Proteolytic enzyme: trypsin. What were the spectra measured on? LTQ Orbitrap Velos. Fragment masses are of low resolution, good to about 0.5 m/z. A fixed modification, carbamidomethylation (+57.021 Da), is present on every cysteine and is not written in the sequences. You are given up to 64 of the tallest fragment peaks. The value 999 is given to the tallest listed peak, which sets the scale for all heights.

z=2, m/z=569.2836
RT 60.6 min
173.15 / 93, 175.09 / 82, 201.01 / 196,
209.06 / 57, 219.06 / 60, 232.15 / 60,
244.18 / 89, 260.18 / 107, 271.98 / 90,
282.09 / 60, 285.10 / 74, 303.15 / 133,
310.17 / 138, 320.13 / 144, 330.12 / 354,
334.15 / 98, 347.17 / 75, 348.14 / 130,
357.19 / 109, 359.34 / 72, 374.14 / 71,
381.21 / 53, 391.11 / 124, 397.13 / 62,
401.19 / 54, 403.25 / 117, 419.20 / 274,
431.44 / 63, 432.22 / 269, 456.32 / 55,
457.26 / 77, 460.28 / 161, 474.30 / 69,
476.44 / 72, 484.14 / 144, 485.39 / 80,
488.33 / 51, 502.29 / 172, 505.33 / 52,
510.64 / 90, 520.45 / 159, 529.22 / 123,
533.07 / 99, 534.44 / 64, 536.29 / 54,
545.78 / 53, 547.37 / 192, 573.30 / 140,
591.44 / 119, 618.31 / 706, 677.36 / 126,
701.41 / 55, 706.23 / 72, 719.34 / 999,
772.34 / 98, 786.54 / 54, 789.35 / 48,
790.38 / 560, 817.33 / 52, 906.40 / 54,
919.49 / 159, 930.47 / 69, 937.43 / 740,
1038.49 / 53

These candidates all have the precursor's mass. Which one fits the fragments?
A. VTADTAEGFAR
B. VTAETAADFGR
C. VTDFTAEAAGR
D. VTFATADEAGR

D. Looking at matched b and y ions, we get 6 for A, 10 for B, 8 for C and 17 for D.

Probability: 0.99
Peak identities:
173.15,a2
175.09,y1
201.01,b2
232.15,y2
285.10,y3-H2O
303.15,y3
320.13,a3
330.12,b3-H2O
348.14,b3
401.19,b4-H2O
419.20,b4
432.22,y4
502.29,b5-H2O
529.22,y5-H2O
547.37,y5
573.30,b6-H2O
591.44,b6
618.31,y6
701.41,y7-H2O
706.23,b7
719.34,y7
772.34,y8-H2O
790.38,y8
817.33,b8-H2O
906.40,b9
919.49,y9-H2O
937.43,y9
1038.49,y10